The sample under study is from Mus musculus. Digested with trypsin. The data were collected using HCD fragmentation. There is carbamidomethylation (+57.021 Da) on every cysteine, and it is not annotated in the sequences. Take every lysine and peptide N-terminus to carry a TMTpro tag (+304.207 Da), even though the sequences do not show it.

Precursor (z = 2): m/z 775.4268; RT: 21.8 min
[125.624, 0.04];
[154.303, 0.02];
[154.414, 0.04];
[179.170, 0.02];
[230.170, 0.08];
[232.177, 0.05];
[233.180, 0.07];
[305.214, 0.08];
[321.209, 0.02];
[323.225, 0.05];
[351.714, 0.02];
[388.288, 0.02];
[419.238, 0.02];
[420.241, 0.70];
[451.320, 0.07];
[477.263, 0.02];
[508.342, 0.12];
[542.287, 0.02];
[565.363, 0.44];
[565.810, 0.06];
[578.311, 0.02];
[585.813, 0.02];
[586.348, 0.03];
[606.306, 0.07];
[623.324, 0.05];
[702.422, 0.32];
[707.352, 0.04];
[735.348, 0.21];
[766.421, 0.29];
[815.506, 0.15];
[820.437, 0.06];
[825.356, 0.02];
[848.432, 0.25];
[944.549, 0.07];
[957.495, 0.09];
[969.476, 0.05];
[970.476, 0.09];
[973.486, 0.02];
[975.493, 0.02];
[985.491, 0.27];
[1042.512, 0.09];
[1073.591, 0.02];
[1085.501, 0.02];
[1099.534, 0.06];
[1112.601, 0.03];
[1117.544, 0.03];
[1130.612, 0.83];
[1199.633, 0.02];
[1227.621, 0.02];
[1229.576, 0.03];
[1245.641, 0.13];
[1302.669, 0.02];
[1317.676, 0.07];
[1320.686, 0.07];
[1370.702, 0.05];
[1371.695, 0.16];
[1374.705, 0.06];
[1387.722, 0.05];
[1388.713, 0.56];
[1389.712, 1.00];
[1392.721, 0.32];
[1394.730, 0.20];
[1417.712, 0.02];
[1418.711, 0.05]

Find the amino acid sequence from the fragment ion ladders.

The precursor has m/z 775.4268 and charge 2+, which gives a neutral mass of 1548.839 Da.

y series, C-terminal end first, starting from the mass of water plus a proton (19.018):
y1 451.320: +432.302 = K(+304.21)
y2 508.342: +57.022 = G
y3 565.363: +57.021 = G
y4 702.422: +137.059 = H
y5 815.506: +113.084 = L/I
y6 944.549: +129.043 = E
y7 1073.591: +129.042 = E
y8 1130.612: +57.021 = G
MH+ - last y ion: 419.23 = a gap consistent with D, after taking off the terminal +304.21

The b series goes from the N-terminus, and its starting value is a proton (1.007):
b1 420.241: +419.234 = a gap consistent with D, after taking off the terminal +304.21
b2 477.263: +57.022 = G
b3 606.306: +129.043 = E
b4 735.348: +129.042 = E
b5 848.432: +113.084 = L/I
b6 985.491: +137.059 = H
b7 1042.512: +57.021 = G
b8 1099.534: +57.022 = G
From the last b ion up to MH+ less water: 432.30 = K(+304.21)

From these steps alone: [gap 419.234]GEELHGGK. L is written for L/I.

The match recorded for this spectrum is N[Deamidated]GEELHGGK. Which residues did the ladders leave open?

419.234 = [TMTpro]-N[Deamidated] (calculated 419.234)
Its calculated mass is 1548.839 Da, and the precursor gives 1548.839.

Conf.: secure, 99%
Fragment assignments: tag ion at 305.214, y4++ at 351.714, b1 at 420.241, y1 at 451.320, b2 at 477.263, y2 at 508.342, y3 at 565.363, y8++ at 565.810, a3 at 578.311, b3 at 606.306, y4 at 702.422, a4 at 707.352, b4 at 735.348, precursor-H2O++ at 766.421, y5 at 815.506, a5 at 820.437, b5 at 848.432, y6 at 944.549, a6 at 957.495, b6 at 985.491, b7 at 1042.512, y7 at 1073.591, b8 at 1099.534, y8-H2O at 1112.601, y8 at 1130.612